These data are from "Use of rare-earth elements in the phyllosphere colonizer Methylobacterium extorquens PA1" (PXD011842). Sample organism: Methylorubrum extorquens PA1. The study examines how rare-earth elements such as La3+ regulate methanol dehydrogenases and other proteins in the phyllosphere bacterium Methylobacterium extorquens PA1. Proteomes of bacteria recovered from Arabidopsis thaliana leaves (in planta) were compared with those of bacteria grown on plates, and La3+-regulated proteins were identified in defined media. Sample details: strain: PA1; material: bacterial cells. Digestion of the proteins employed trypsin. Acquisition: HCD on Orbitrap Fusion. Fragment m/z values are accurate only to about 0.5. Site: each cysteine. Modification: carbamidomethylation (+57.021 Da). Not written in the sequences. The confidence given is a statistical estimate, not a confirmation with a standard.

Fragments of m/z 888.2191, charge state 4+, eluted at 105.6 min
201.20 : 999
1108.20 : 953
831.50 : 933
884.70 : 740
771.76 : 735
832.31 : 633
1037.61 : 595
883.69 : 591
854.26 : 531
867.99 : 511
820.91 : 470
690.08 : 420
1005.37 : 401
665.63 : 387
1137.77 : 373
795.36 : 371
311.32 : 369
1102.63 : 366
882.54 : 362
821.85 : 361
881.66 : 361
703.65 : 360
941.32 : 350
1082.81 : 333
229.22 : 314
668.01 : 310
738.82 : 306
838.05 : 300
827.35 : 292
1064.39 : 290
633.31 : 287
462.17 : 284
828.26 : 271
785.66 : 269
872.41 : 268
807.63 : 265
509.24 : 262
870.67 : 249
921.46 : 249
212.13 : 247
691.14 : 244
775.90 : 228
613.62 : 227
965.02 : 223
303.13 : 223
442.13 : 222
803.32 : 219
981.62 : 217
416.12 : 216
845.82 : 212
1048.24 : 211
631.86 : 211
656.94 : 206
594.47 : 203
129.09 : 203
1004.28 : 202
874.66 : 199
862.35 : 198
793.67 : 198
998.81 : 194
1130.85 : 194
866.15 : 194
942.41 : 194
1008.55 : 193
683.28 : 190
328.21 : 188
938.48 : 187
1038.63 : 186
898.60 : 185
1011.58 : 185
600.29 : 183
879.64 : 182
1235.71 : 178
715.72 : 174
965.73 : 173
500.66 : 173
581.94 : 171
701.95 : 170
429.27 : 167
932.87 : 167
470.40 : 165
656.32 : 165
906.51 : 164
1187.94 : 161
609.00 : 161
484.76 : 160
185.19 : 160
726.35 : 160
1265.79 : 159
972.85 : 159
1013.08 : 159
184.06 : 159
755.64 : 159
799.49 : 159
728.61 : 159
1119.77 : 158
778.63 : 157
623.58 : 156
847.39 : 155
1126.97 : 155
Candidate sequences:
  DIPNVSEEALKNLDEAGIVYIGAEVHAGDILVGK as its M+1 isotope [90%]
Mods: none; Calculated monoisotopic mass: 3547.8410 Da; Bond coverage: 10 of 33; Residues whose order the peaks leave open: D1-I2, P3-N4, V5-E8, A9-G17, I18-V19, G22-A23, V25-L31, V32-K34
Assignments: 201.20: a2 | 229.22: b2 | 303.13: y3 | 690.08: y14^2 | 755.64: b7 or y8-NH3 | 771.76: y15^2 | 883.69: precursor-H2O^4 | 884.70: b8 | 898.60: b17^2 | 938.48: b9-NH3 | 1008.55: y10 | 1037.61: y30^3 | 1137.77: y11 | 1265.79: y13